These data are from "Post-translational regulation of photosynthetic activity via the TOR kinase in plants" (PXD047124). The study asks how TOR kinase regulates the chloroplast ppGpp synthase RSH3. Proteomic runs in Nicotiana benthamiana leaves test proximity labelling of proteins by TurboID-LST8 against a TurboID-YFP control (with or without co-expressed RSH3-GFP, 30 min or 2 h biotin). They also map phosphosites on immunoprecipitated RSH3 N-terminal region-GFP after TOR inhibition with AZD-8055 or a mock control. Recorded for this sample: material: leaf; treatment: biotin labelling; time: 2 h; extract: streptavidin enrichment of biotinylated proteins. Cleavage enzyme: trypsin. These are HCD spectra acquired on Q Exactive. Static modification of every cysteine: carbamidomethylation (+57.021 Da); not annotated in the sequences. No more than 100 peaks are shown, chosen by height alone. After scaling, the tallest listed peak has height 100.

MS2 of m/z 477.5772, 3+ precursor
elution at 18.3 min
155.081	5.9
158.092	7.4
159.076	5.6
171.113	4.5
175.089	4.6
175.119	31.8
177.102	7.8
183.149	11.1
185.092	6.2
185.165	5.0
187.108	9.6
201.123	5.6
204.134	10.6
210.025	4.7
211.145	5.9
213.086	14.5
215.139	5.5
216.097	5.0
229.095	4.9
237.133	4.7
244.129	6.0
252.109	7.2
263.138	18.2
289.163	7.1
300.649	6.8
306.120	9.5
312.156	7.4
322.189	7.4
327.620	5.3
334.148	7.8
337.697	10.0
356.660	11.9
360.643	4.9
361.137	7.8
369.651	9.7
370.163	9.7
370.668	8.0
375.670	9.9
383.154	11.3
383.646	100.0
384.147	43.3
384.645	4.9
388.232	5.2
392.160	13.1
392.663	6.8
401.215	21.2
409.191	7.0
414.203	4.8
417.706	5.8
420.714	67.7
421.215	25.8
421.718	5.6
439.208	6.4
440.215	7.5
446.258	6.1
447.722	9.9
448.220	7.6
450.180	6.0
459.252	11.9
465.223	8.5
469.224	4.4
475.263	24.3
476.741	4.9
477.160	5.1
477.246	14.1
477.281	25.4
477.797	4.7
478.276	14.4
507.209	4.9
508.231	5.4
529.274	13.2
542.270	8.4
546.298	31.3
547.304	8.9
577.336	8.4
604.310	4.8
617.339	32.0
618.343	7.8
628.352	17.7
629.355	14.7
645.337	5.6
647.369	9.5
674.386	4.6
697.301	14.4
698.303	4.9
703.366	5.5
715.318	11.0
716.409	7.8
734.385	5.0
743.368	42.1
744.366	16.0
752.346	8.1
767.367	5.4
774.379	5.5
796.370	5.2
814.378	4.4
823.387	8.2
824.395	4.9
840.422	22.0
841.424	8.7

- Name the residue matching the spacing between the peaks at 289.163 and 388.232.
  The peaks are 99.069 apart, matching valine (V) with residue mass 99.068.

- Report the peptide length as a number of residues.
  The peptide has 13 residues.

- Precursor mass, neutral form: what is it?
  A neutral mass of 1429.710 Da follows from (m/z − 1.00728) × 3.

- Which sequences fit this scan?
  VHNNYSVAASVNR - firm

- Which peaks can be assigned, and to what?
  - y1-NH3, 158.092
- y1, 175.119
- b2, 237.133
- y2, 289.163
- b3-NH3, 334.148
- y3, 388.232
- int. NNY, 392.160
- b4, 465.223
- y4, 475.263
- y5-NH3, 529.274
- y5, 546.298
- y5 iso1, 547.304
- y6, 617.339
- y6 iso1, 618.343
- b6-H2O, 697.301
- b6-H2O iso1, 698.303
- b6, 715.318
- y7, 716.409
- b7-H2O, 796.370
- b7, 814.378

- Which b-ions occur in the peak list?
  b2, b4, b6 and b7.

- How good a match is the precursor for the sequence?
  The m/z calculates to 477.5760, so the error is +2.5 ppm.

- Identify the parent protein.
  non-specific serine/threonine protein kinase (LOC104245143, A0A1U7Y7C5, Nicotiana sylvestris), residues 75 to 87; it is shared, with other genes numbering 2.